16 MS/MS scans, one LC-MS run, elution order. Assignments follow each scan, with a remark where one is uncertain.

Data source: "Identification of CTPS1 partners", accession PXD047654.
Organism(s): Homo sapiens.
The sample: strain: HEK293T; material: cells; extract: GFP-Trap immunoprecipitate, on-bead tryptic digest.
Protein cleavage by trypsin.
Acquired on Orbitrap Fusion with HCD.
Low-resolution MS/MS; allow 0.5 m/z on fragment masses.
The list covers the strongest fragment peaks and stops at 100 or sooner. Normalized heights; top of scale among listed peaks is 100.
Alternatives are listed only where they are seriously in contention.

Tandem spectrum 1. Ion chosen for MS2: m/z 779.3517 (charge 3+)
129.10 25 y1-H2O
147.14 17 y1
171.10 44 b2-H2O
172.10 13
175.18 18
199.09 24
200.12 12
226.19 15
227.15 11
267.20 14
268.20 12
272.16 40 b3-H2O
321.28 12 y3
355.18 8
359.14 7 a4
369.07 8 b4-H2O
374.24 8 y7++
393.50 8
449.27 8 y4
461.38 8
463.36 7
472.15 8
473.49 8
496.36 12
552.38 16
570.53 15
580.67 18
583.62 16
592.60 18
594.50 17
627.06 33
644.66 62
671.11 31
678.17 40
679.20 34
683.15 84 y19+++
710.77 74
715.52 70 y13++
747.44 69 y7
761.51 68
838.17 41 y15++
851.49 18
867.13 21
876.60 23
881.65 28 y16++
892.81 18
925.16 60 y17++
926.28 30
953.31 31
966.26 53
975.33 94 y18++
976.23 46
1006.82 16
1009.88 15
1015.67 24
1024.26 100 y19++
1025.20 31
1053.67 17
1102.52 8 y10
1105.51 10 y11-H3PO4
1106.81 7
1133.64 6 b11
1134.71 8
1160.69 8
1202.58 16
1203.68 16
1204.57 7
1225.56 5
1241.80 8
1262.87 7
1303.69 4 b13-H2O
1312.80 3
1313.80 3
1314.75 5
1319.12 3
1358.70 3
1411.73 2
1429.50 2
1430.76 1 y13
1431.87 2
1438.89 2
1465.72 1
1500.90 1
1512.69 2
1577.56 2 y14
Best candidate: STTPTSSPFRATSTS(+79.97)PNSQSSK [0.80]; else STTPTSSPFRATS(+79.97)TSPNSQSSK [0.10]; else STTPTSSPFRATST(+79.97)SPNSQSSK [0.05]
Localization is not certain.

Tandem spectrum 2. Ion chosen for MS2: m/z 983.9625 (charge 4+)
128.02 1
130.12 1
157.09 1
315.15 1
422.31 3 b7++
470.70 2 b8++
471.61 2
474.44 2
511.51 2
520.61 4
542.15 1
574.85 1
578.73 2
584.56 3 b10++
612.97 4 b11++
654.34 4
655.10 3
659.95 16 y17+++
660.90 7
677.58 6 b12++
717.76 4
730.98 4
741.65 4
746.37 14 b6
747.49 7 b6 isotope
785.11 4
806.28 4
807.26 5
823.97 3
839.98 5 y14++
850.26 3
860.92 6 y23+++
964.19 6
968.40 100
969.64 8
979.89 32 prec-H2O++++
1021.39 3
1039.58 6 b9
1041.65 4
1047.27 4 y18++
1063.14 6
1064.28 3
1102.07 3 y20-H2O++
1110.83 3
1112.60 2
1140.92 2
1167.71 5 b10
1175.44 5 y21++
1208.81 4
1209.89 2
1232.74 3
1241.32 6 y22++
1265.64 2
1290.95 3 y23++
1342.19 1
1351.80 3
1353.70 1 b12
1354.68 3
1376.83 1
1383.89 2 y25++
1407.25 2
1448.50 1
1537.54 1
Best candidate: RPQYSNPPVQGEVMEGADNQGAGEQGRPVRQN(+0.98)M(+15.99)YR [0.15]; else RPQYSNPPVQGEVMEGADNQGAGEQGRPVRQNM(+15.99)YR selected as M+1 [0.15]; else RPQYSNPPVQGEVMEGADNQGAGEQGRPVRQ(+0.98)NM(+15.99)YR [0.15]; else RPQYSNPPVQGEVMEGADNQGAGEQGR(+0.98)PVRQNM(+15.99)YR [0.10]; else anything else [0.45]

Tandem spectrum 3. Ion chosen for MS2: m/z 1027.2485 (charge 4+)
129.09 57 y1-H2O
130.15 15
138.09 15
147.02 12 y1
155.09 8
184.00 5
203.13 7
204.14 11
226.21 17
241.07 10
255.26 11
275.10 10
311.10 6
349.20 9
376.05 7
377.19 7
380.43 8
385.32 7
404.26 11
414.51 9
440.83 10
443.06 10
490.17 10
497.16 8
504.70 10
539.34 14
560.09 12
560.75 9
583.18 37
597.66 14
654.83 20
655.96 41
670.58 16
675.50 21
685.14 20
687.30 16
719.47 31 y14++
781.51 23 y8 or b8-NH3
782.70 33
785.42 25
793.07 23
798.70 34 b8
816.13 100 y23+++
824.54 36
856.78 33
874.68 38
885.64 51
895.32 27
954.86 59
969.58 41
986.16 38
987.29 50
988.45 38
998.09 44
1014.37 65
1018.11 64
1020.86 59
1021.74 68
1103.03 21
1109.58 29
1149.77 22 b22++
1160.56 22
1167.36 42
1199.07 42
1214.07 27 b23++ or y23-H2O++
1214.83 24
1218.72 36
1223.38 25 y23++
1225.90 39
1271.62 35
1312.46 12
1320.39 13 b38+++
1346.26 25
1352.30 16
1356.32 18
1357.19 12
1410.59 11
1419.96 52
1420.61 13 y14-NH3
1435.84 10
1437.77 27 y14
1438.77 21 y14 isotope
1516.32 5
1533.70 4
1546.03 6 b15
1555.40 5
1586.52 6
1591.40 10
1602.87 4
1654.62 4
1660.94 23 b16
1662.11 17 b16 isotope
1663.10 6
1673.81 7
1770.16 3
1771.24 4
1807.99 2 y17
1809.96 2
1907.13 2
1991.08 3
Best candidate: LRSGSALLQSQSSTEDPKDEPAELKPDSEDLSSQSSASK selected as M+1 [0.90]
Mods: none; Bonds covered: 6 of 38

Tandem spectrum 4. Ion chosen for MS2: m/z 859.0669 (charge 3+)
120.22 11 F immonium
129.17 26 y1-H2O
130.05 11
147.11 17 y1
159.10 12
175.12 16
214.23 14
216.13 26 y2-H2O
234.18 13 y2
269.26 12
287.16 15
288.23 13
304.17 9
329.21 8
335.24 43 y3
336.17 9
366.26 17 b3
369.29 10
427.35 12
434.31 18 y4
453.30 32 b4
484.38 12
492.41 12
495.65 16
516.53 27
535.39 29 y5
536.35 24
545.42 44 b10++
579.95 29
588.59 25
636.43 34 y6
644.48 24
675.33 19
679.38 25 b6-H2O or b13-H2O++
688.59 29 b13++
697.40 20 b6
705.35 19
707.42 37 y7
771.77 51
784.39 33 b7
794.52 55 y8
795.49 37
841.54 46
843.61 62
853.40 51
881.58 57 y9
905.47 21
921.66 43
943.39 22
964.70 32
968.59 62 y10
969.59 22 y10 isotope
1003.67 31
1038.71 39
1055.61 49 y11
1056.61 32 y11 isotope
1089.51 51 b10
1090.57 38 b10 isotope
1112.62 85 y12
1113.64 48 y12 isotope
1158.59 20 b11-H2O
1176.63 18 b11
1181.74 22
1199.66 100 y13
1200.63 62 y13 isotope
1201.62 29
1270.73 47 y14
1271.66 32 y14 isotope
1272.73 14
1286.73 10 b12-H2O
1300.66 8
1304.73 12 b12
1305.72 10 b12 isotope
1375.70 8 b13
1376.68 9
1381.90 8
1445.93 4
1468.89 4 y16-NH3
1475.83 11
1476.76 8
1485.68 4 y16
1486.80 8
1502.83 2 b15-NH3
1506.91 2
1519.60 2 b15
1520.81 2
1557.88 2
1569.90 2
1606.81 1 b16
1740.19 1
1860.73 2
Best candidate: VEHSPFSSFASQASGSSSSATTVTSK selected as M+1 [0.75]; else VEHSPFSSFASQ(+0.98)ASGSSSSATTVTSK [0.10]; else anything else [0.15]
Either deamidation, or the instrument picked a heavier isotope.

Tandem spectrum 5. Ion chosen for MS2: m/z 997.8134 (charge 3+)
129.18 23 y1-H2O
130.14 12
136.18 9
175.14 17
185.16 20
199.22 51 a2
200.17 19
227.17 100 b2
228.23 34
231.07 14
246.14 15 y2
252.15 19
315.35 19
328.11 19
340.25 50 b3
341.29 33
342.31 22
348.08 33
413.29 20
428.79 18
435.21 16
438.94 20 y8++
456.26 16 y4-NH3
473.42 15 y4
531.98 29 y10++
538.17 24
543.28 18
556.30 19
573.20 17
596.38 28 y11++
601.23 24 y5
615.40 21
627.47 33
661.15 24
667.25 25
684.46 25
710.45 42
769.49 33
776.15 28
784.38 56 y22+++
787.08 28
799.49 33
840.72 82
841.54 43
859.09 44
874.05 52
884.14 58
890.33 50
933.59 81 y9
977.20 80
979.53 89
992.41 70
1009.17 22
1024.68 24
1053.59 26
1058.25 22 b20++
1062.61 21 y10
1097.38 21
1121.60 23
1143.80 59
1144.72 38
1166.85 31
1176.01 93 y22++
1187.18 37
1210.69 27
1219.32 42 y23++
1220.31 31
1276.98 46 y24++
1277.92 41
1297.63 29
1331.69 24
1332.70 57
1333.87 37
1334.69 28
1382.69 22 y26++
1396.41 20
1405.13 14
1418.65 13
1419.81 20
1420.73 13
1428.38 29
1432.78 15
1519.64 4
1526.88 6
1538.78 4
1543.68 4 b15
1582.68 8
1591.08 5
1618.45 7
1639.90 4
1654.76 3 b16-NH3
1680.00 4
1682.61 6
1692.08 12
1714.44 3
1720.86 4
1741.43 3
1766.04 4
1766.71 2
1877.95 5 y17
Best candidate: ILLVDSPGM(+15.99)GNADDEQQEEGTSSKQVVK selected as M+1 [0.95]
Mods: oxidation on M9; Bonds covered: 14 of 27

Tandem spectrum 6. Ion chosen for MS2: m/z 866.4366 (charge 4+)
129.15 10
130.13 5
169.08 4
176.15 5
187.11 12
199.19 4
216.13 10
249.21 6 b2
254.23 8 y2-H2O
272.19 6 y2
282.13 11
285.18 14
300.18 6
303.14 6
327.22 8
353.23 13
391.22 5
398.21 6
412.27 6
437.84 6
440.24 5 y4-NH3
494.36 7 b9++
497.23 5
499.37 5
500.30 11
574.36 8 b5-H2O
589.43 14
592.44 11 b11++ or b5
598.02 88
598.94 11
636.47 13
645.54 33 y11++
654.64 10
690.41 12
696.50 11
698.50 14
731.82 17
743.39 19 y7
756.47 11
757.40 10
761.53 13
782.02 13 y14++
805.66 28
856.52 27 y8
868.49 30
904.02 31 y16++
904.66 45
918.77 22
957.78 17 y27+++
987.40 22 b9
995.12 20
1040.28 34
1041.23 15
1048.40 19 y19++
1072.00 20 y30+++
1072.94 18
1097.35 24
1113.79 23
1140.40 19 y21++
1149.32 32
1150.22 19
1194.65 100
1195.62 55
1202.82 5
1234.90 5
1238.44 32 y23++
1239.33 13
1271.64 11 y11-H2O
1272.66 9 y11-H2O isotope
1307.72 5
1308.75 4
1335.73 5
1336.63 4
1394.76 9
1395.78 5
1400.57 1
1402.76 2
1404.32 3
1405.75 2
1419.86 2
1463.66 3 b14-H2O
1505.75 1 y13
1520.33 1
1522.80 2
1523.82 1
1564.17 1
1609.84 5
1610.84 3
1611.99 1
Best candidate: FTSQQGPIKPVSPNSSPFGTDYRNLANTANPR selected as M+1 [0.90]; else FTSQQGPIKPVSPN(+0.98)SSPFGTDYRNLANTANPR [0.05]
Either deamidation, or the instrument picked a heavier isotope.
Mods: none; Bonds covered: 12 of 31

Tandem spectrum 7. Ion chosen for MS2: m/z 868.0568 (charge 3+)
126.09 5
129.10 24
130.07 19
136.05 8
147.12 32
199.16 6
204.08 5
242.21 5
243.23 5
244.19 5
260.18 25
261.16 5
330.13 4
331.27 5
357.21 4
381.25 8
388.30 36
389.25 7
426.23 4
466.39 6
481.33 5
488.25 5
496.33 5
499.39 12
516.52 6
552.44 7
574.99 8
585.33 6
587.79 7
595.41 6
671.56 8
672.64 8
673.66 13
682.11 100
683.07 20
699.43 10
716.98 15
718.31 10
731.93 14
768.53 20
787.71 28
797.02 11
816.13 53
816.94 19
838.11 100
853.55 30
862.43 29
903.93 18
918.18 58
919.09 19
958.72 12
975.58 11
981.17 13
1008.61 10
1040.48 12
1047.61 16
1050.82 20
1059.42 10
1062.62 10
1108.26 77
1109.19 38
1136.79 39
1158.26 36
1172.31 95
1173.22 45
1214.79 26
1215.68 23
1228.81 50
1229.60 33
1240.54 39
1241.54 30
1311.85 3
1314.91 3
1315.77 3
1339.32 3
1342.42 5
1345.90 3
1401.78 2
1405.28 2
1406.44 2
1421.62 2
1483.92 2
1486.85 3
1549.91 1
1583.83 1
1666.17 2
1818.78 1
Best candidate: unknown

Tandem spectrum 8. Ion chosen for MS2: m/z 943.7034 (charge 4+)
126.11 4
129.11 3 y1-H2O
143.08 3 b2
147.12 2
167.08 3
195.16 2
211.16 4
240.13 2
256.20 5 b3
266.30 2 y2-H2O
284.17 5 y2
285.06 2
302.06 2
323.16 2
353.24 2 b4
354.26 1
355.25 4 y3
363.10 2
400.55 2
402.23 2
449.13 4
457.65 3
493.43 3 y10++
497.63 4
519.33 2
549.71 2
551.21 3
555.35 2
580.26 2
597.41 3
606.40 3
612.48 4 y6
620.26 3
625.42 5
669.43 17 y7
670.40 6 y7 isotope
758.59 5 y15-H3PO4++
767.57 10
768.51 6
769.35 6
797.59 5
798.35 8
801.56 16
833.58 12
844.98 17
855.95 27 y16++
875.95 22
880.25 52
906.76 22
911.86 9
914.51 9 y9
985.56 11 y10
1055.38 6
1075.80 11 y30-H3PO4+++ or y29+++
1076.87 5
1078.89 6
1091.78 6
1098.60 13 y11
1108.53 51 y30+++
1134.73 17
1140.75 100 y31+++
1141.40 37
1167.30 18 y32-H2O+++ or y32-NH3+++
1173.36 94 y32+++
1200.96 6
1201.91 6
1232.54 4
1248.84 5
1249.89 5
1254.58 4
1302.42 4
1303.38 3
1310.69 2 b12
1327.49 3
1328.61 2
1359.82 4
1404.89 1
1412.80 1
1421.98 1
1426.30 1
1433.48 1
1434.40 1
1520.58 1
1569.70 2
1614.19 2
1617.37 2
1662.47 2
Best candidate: AAIPPPVYEEQDRPRSPTGPSNS(+79.97)FLANMGGTVAHK [0.35]; else AAIPPPVYEEQDRPRSPTGPS(+79.97)NSFLANMGGTVAHK [0.30]; else AAIPPPVYEEQDRPRS(+79.97)PTGPSNSFLANMGGTVAHK [0.25]
Localization is not certain.

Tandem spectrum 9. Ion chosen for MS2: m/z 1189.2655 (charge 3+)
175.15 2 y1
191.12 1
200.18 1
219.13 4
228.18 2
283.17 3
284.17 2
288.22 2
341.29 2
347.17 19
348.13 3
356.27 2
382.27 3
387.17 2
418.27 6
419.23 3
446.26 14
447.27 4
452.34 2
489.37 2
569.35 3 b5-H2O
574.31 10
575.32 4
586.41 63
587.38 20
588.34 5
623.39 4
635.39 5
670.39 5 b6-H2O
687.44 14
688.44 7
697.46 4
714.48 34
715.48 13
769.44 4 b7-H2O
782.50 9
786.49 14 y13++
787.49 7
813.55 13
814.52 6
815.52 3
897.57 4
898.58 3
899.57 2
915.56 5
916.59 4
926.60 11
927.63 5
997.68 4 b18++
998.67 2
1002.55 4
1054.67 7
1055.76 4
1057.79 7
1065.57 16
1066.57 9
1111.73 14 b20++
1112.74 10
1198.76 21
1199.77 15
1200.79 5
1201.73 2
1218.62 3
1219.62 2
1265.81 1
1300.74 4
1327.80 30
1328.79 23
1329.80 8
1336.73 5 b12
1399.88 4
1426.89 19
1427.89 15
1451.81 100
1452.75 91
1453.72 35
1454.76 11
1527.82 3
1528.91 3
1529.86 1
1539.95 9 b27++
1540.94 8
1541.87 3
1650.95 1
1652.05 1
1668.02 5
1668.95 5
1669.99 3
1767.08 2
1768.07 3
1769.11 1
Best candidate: QTEVETVM(+15.99)SEVSGFPMPQLDPRVLEVYRGVR selected as M+1 [0.30]; else anything else [0.70]

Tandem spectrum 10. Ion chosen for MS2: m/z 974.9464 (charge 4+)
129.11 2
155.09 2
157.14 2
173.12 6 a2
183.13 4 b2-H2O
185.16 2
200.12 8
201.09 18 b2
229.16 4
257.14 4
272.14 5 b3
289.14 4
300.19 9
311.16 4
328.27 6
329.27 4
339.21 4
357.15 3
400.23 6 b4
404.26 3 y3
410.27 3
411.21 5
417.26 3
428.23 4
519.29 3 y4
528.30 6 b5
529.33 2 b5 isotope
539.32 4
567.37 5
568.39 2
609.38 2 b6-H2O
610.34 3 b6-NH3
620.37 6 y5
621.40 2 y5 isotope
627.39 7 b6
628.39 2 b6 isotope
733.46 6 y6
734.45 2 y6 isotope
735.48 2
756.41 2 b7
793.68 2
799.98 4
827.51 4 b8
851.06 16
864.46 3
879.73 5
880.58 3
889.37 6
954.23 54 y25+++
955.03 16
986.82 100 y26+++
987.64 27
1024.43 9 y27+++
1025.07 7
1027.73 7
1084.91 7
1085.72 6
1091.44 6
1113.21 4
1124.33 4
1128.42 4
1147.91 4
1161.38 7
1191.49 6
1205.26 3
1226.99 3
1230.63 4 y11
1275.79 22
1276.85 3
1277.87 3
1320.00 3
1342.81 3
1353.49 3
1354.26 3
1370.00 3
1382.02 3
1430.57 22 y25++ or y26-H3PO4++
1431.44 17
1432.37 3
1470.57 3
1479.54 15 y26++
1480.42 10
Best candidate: AEAQQVEALPGPS(+79.97)LDQWHRSAGEEEDGPVLTDEQK [0.45]; else AEAQQVEALPGPSLDQWHRS(+79.97)AGEEEDGPVLTDEQK [0.45]; else anything else [0.10]
Localization is not certain.

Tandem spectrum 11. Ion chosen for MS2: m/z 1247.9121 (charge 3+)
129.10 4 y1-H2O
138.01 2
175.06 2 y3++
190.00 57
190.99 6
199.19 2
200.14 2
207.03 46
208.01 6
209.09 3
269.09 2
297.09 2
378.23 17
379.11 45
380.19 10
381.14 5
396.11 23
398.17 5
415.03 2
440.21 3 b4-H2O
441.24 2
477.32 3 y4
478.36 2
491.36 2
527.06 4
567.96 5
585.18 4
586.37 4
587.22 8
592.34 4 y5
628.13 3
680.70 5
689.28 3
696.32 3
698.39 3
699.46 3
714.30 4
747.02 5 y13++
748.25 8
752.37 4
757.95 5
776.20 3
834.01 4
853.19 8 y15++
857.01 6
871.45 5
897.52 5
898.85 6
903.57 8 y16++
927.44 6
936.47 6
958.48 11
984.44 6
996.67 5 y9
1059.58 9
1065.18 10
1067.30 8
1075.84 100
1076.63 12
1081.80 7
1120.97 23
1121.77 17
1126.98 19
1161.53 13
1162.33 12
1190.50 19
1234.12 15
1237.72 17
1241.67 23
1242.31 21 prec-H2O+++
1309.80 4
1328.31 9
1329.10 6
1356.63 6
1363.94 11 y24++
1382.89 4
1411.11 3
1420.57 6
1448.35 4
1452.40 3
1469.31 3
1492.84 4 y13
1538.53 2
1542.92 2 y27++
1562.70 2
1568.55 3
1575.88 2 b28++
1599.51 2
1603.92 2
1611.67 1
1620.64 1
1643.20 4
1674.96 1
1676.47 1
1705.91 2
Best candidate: EEAQSLEDLAGFKELFQ(+0.98)TPDHTEESTTDDKTTK [0.40]; else anything else [0.60]

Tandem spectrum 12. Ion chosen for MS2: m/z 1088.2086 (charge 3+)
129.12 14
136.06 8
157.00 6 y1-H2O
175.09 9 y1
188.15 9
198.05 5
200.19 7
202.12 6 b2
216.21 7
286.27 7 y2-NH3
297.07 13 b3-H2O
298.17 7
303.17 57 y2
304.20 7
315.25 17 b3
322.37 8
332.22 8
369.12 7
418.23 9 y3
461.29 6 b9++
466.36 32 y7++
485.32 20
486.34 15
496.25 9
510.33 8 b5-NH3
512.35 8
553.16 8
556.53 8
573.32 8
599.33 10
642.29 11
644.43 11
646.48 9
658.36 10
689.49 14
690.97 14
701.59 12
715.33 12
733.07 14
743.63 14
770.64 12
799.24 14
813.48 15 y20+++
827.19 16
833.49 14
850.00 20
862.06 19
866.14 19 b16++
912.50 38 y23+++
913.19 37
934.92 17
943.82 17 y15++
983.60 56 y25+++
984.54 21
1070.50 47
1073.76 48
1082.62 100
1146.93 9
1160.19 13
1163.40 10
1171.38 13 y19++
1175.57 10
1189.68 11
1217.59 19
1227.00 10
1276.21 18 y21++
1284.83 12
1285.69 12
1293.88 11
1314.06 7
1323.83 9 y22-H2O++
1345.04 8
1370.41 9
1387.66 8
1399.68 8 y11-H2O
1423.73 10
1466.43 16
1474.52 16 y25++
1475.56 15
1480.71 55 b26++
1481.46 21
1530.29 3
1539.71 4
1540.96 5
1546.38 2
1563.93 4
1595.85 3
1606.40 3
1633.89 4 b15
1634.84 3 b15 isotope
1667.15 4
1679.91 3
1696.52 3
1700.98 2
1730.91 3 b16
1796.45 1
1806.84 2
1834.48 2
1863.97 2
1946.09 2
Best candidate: NSLPDALLPNLLDRTPNEEIDRQNDDQR selected as M+1 [0.80]; else anything else [0.20]

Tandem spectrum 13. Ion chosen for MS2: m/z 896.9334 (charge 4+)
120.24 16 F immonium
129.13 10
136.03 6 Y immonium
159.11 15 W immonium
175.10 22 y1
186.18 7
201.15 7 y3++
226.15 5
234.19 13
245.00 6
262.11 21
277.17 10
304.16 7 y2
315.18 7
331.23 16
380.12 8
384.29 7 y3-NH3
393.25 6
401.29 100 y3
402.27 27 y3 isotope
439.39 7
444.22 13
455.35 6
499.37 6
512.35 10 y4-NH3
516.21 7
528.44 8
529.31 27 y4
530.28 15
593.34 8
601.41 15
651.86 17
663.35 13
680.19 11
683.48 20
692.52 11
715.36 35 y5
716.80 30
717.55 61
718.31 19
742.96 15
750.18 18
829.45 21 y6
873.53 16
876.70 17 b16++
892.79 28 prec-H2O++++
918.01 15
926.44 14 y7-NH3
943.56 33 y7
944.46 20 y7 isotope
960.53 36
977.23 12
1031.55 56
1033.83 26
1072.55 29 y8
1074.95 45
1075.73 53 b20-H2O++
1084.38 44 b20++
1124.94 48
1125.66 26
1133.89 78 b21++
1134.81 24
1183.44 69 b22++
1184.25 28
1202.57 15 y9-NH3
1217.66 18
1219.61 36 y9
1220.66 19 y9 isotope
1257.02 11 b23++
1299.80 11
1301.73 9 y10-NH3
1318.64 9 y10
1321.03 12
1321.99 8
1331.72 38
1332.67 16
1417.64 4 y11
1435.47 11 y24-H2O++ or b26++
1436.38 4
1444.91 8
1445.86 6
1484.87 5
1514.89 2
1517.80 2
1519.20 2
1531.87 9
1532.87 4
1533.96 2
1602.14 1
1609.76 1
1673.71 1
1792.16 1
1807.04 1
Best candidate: GSN(+0.98)GAFYKGFIKDVHEDSLTVVFENNWQPER [0.40]; else anything else [0.60]

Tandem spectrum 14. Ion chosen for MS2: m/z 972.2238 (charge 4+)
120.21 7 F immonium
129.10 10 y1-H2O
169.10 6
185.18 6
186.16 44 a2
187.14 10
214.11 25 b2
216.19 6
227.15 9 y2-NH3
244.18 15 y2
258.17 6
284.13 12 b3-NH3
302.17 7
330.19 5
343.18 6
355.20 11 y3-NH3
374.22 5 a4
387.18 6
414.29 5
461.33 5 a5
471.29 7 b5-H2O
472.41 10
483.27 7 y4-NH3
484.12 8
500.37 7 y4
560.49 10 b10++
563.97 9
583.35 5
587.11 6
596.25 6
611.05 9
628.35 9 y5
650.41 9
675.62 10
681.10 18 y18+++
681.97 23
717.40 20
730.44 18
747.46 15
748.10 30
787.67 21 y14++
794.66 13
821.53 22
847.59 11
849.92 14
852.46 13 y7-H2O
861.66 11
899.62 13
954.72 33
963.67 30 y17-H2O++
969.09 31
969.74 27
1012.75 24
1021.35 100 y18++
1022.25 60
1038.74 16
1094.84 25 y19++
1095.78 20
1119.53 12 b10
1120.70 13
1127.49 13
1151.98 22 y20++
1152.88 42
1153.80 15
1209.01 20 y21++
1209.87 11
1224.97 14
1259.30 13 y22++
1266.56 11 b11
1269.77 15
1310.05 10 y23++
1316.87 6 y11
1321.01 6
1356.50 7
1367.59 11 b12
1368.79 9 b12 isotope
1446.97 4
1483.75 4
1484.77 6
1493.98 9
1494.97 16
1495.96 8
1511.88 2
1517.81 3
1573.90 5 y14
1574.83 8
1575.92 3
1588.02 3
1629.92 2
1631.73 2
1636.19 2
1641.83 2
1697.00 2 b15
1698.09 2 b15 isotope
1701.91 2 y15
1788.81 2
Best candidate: NVSTSKPEFEFTTLDFPELQGAENNMSEIQKQPK selected as M+2 [0.70]; else NVSTSKPEFEFTTLDFPELQGAEN(+0.98)NMSEIQKQPK selected as M+1 [0.10]; else NVSTSKPEFEFTTLDFPELQGAENN(+0.98)MSEIQKQPK selected as M+1 [0.10]; else anything else [0.10]
Either deamidation, or the instrument picked a heavier isotope.

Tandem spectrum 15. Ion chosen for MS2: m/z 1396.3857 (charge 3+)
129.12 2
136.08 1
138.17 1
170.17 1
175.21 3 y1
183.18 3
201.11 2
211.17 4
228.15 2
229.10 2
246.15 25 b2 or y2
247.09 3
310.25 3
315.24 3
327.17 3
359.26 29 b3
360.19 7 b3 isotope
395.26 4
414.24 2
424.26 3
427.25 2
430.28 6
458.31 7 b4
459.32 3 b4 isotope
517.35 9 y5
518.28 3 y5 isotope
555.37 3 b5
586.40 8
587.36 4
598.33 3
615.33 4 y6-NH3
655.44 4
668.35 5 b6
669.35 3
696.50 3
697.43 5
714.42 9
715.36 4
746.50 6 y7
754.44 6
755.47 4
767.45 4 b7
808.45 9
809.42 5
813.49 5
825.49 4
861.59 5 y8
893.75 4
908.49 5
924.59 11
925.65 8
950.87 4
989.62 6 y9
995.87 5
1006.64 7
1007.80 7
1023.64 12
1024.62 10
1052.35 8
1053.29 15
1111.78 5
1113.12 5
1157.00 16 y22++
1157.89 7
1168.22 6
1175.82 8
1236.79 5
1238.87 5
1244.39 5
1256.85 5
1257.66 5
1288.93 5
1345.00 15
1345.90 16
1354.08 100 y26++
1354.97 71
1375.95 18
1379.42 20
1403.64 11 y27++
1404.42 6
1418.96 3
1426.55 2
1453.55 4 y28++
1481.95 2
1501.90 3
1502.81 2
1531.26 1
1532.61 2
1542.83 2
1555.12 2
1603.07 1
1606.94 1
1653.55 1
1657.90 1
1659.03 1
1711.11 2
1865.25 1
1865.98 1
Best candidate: MNIVPIVNTNDAVVPPAEPNSDLQGVN(+0.98)VISVKDNDSLAAR [0.35]; else MNIVPIVNTNDAVVPPAEPNSDLQ(+0.98)GVNVISVKDNDSLAAR [0.35]; else MNIVPIVNTNDAVVPPAEPN(+0.98)SDLQGVNVISVKDNDSLAAR [0.15]; else MNIVPIVNTNDAVVPPAEPNSDLQGVNVISVKDNDSLAAR selected as M+1 [0.05]

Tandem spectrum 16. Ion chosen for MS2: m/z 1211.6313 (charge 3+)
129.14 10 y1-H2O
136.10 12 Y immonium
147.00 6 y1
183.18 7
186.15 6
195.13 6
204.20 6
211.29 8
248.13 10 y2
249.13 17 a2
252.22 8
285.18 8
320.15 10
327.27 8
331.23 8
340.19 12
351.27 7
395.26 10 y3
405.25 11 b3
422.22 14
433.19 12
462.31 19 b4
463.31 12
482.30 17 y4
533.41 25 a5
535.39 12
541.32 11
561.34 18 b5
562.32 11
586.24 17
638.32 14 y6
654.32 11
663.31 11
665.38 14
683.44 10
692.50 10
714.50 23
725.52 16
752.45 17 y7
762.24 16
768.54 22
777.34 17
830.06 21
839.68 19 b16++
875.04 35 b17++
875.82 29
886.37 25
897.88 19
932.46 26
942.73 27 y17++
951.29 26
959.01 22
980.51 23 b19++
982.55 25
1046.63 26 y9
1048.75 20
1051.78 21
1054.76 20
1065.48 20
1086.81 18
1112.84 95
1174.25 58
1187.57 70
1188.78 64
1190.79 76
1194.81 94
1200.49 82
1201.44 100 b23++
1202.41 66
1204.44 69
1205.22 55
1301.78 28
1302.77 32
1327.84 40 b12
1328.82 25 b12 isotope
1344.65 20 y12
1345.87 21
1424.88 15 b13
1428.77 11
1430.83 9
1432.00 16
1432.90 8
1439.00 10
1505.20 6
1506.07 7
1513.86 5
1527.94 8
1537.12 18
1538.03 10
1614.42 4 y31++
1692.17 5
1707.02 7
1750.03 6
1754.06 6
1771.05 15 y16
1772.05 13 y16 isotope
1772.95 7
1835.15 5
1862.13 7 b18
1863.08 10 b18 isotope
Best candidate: YLQGVPEGVRDLPPGVALPLESNLAFM(+15.99)NGVSFTK selected as M+1 [0.60]; else YLQGVPEGVRDLPPGVALPLESN(+0.98)LAFM(+15.99)NGVSFTK [0.20]; else anything else [0.20]